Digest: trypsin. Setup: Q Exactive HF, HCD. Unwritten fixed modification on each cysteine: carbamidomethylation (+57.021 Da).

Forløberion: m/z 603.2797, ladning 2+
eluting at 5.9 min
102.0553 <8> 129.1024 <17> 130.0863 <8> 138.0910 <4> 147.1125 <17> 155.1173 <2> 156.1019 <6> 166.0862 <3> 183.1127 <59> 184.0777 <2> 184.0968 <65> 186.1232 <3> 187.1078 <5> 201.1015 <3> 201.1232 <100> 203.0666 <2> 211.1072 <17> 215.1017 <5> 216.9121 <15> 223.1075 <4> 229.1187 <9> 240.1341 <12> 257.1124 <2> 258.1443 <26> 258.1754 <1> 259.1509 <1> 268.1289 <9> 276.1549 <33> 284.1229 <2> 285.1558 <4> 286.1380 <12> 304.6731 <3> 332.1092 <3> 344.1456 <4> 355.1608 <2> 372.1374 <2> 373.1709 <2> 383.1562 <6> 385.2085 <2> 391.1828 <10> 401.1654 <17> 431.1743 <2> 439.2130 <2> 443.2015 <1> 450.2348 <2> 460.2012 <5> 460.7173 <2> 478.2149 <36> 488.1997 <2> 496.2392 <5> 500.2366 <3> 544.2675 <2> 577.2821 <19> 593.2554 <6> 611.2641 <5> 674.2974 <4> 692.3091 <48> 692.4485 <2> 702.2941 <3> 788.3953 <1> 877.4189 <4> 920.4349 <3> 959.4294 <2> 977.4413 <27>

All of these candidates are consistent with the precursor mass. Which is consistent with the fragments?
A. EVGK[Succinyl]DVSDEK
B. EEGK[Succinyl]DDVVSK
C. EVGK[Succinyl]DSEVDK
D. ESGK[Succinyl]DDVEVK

A, namely EVGK[Succinyl]DVSDEK. Matches among the b and y ions: 10 for A, 1 for B, 8 for C and 1 for D.

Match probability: 99%
Peak identities: 102.06 is a1 | 129.10 is y1-H2O | 130.09 is y1-NH3 | 147.11 is y1 | 187.11 is int(VS) | 201.12 is a2 | 203.07 is int(SD) | 211.11 is b2-H2O | 215.10 is int(DV) | 229.12 is b2 | 258.14 is a3 | 268.13 is b3-H2O | 276.15 is y2 | 286.14 is b3 | 332.11 is int(SDE) | 344.15 is int(K[Succinyl]D) | 373.17 is y3-H2O | 385.21 is int(VGK[Succinyl]) | 391.18 is y3 | 401.17 is int(GK[Succinyl]D) | 431.17 is int(VSDE) | 460.20 is y4-H2O | 460.72 is y7^2 | 478.21 is y4 | 496.24 is b4-H2O | 500.24 is int(VGK[Succinyl]D) | 577.28 is y5 | 611.26 is b5-H2O | 674.30 is y6-H2O | 692.31 is y6 | 959.43 is y8-H2O | 977.44 is y8